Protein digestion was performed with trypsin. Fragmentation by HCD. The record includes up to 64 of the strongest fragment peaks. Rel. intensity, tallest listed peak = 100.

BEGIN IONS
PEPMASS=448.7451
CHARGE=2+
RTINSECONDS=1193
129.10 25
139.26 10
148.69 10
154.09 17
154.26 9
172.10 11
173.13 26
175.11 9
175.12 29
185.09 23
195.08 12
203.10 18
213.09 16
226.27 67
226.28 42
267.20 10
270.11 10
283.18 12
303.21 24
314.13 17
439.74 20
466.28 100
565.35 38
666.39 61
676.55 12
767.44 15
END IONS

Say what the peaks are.
175.12 (y1); 303.21 (y2); 466.28 (y3); 565.35 (y4); 283.18 (y4 2+); 666.39 (y5); 767.44 (y6); 213.09 (b2-H2O); 314.13 (b3-H2O); 203.10 (a2); 439.74 (precursor-H2O 2+)

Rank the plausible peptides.
ETTVYKR
Confidence in the match: firm
Runners-up: nothing close

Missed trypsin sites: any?
Missed cleavages: 1; C-terminal to K6.